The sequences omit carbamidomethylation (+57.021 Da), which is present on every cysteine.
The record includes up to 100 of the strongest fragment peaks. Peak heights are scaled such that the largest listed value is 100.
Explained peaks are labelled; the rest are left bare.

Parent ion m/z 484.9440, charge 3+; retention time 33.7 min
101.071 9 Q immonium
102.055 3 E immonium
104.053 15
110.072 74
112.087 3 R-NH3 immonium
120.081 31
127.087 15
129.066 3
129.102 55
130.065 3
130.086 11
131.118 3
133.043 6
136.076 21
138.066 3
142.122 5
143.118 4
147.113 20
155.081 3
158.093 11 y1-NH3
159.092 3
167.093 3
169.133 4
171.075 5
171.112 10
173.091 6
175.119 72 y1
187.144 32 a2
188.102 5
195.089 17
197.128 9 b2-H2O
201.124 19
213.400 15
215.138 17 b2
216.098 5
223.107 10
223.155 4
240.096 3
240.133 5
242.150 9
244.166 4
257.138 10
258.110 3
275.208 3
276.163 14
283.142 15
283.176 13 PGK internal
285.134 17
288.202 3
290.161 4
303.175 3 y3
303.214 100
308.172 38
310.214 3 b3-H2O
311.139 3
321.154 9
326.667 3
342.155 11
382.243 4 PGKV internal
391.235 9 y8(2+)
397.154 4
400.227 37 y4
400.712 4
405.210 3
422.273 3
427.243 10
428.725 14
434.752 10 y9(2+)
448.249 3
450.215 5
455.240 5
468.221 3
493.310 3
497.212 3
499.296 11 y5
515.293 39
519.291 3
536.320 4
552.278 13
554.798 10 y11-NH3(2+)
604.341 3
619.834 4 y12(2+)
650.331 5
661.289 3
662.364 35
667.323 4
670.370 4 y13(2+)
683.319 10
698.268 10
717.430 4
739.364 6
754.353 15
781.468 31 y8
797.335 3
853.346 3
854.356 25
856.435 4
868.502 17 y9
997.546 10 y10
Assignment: ITLQESPGKVPAGR
How sure: 99%
Mods: none | Formula: C63H109N19O20 | Precursor mass error: +0.4 ppm | Explained intensity: 27% | Backbone bonds with an ion: 9 of 13 | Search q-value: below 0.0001

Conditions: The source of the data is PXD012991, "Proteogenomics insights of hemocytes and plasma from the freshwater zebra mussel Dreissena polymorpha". In terms of species, the sample is from Dreissena polymorpha. enzyme=trypsin. The mass spectrometer used for acquisition was Q Exactive.